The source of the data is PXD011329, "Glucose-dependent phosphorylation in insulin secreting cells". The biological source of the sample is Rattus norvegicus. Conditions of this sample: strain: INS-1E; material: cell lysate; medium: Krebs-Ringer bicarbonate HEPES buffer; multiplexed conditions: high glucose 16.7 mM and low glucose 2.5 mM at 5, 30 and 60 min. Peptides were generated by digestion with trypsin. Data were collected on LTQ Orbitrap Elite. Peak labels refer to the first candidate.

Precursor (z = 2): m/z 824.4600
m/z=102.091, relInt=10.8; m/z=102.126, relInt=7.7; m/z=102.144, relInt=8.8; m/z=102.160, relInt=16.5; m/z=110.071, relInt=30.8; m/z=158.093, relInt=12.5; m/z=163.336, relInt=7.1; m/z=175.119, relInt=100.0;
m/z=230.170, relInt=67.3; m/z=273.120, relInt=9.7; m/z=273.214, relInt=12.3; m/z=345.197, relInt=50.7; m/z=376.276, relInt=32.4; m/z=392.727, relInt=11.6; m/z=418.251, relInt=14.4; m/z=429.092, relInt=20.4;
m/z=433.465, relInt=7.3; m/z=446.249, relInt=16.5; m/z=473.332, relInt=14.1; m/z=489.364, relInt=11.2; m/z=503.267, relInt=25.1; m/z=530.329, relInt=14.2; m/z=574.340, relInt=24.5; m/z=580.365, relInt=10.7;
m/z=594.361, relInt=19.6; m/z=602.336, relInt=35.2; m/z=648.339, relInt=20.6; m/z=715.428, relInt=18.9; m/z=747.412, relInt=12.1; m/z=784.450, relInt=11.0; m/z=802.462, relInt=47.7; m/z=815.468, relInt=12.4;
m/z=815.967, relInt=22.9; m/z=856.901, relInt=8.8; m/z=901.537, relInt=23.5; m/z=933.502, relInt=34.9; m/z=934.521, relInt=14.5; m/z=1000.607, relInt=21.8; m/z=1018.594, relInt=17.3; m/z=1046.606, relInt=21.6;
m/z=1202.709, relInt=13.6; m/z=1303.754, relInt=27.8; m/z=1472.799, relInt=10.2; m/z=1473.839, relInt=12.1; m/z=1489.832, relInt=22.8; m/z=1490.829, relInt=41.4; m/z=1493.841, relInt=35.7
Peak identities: 175.119 -> y1+ +R; 648.339 -> y6+; 747.412 -> y7+ +V; 933.502 -> y9+ +SV; 1046.606 -> y10+ +I; 1202.709 -> y12+ +GV; 1303.754 -> y13+ +T; 345.197 -> b1+ +(tmt)-D; 446.249 -> b2+ +T; 503.267 -> b3+ +G; 602.336 -> b4+ +V; 715.428 -> b5+ +I; 802.462 -> b6+ +S; 901.537 -> b7+ +V; 1000.607 -> b8+ +V; 1473.839 -> b13+; 158.093 -> y1-NH3+; 273.120 -> y2-NH3+; 784.450 -> b6-H2O+; 418.251 -> a2+; 815.468 -> prec-H2O++; 815.967 -> prec-NH3++; 230.170 -> cleaved tag
Potential peptides:
1) (tmt)-DTGVISVVTSGLDR, probability 99%
Modified residues: a TMT 6/10/11-plex tag on the N-terminus
Elemental formula: C67[13C]4H123N18[15N]O25
Precursor mass error: +0.8 ppm
Share of listed intensity explained: 61%
Bonds covered: 9 of 13
Protein's organism: Rattus norvegicus